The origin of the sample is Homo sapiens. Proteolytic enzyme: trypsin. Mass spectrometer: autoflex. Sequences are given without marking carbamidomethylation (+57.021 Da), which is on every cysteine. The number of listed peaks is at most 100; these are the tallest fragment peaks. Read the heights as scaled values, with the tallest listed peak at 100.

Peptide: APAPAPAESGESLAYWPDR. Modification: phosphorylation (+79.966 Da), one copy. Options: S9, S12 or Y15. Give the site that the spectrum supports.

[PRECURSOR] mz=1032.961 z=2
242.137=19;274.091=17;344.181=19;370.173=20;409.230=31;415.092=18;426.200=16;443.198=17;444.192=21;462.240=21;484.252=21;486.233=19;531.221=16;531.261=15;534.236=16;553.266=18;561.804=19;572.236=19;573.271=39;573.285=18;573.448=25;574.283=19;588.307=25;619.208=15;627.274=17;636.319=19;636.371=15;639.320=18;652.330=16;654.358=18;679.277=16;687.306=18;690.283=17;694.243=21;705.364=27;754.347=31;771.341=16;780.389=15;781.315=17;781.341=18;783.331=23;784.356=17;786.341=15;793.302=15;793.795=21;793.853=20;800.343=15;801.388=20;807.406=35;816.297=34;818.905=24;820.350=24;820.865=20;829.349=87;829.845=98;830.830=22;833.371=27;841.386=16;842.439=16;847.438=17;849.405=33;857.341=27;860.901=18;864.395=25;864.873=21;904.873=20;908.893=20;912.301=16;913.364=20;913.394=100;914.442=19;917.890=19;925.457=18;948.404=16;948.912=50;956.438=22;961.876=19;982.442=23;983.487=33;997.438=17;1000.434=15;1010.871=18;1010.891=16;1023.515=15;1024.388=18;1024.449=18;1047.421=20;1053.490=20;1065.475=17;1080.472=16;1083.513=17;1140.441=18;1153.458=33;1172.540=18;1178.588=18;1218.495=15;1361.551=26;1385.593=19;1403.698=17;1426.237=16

The site that agrees with y5 at 816.297, b12 at 1065.475 and b13 at 1178.588 is Y15 and not S12. Fits Y15, not S9: y5 at 816.297, b10 at 849.405 and b13 at 1178.588. The location is Y15: APAPAPAESGESLAY(+79.97)WPDR.

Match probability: 0.95
Fragment ions:
370.173,y3-NH3
553.266,int PAPAES
573.285,y4
705.364,b8
816.297,y5
820.350,y14-H2O^2
829.349,y14^2
829.845,y14^2 iso1
849.405,b10
864.873,y15^2
904.873,y16-NH3^2
913.394,y16^2
948.912,y17^2
997.438,y18^2
1000.434,y7
1024.449,prec-NH3^2
1065.475,b12
1178.588,b13